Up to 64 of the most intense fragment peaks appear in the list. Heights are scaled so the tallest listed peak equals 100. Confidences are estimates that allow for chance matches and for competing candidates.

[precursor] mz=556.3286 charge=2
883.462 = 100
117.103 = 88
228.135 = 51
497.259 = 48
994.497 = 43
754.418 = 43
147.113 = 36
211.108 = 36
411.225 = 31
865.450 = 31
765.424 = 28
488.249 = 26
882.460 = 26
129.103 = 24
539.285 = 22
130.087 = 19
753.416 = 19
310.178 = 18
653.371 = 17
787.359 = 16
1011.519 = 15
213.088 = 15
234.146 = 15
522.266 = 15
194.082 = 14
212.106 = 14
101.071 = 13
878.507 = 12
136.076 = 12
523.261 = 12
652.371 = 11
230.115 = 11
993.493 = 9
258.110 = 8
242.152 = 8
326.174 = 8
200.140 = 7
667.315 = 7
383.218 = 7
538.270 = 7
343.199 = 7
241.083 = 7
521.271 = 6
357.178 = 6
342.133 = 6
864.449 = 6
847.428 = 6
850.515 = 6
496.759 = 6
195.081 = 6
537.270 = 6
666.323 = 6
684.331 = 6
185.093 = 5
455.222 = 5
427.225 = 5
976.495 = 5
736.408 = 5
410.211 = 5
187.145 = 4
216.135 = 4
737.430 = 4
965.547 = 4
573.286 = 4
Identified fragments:
147.113  y1
234.146  y2
765.424  b6
383.218  b6²⁺
878.507  b7
965.547  b8
129.103  y1-H2O
130.087  y1-NH3
216.135  y2-H2O
737.430  a6
850.515  a7
Putative peptide: KKHEELLSK - 0.90
Chemical formula: C49H86N14O15 | Precursor error: +2.6 ppm | Source protein: Nuclear segregation protein BFR1 (BFR1, P38934) | Neutral mass: 1110.643 Da | Residues the ladder does not order: K1-L6

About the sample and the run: In terms of species, the sample is from Saccharomyces cerevisiae. Recorded for this sample: material: mitochondria; genotype: wild type; method: Orbitrap Exploris 480, DDA positive mode. Digest: trypsin. MS2 fragmentation method: HCD.